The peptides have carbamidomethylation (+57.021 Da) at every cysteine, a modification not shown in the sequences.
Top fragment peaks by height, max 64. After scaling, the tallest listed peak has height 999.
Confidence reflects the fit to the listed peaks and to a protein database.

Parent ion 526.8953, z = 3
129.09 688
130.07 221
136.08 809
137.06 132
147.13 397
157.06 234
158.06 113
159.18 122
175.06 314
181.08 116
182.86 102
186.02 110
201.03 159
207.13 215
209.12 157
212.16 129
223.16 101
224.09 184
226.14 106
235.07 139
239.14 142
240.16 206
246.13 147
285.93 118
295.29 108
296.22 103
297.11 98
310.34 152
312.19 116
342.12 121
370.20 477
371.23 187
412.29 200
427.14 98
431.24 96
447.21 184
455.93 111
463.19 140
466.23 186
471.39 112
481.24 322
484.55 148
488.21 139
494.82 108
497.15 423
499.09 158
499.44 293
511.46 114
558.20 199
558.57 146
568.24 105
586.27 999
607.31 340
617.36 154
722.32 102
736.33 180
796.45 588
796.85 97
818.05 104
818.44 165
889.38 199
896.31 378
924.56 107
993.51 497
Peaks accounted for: 129.09 = a1 or y1-H2O, 136.08 = immonium Y, 147.13 = y1, 226.14 = a2, 310.34 = y2, 342.12 = b7(2+), 412.29 = b4, 447.21 = y3, 481.24 = b5-H2O, 497.15 = y7(2+), 586.27 = b6, 607.31 = y4, 736.33 = y5, 896.31 = y6, 993.51 = y7
Suggested sequence: RPSASSPCECHYK
Estimated confidence: 99%
Runners-up: none
Chemical formula: C64H99N21O22S2 | Monoisotopic mass: 1577.6715 Da | Matched intensity: 42% | Cleavages seen: 8 of 12 | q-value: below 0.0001 | Organism: Prymnesium parvum

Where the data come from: This sample is of Prymnesium parvum origin. Conditions of this sample: strain: 12B1; material: lyophilized cell pellet; extract: tryptic peptides (urea/SDS lysate). The digest was prepared with trypsin. The fragmentation method was HCD, and the measurements were made on Orbitrap Fusion. MS2 resolution: low (0.5 m/z tolerance).